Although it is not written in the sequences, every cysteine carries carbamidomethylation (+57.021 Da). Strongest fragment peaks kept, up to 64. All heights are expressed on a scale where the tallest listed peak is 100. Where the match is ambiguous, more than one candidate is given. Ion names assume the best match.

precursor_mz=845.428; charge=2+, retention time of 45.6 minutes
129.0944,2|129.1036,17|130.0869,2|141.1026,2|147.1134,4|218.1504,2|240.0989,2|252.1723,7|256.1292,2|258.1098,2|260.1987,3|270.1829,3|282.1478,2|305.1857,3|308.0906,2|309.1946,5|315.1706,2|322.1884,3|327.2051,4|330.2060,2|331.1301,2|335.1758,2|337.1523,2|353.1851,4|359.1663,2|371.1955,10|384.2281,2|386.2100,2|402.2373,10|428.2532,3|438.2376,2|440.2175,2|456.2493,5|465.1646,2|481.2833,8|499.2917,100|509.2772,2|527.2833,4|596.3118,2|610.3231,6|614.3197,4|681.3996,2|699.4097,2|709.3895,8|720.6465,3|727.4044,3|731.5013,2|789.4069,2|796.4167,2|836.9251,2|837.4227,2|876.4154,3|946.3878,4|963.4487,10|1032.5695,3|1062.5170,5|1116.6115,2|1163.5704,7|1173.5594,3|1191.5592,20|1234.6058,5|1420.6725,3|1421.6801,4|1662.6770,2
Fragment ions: 129.1036: y1-H2O, 130.0869: y1-NH3, 147.1134: y1, 218.1504: y2, 240.0989: GEA-H2O internal, 252.1723: b2-H2O, 256.1292: PSA internal, 258.1098: GEA internal, 270.1829: b2, 282.1478: PPS internal, 305.1857: y3, 309.1946: b3-H2O, 315.1706: KGE internal, 327.2051: b3, 353.1851: PPSA internal, 384.2281: y4-H2O, 402.2373: y4, 428.2532: a4, 438.2376: b4-H2O, 456.2493: b4, 465.1646: SFDD internal, 481.2833: y5-H2O, 499.2917: y5, 509.2772: b5-H2O, 527.2833: b5, 596.3118: y6-H2O, 610.3231: b6-H2O, 614.3197: y6, 699.4097: a7, 709.3895: b7-H2O, 727.4044: b7, 876.4154: y8, 963.4487: y9, 1062.5170: y10, 1163.5704: y11, 1173.5594: b11-H2O, 1191.5592: b11, 1234.6058: y12, 1420.6725: y14, 1421.6801: y14 isotope
Peptide: (fo)-LKGEATVSFDDPPSAK, probability 90%
Modified residues: formylation on the N-terminus; Bonds covered: 13 of 15; Order not fixed by the main ion series: L1-K2, F9-D10

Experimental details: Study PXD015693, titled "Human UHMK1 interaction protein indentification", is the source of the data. The material is from Homo sapiens. The peptides come from proteins digested with trypsin. Fragmentation = HCD.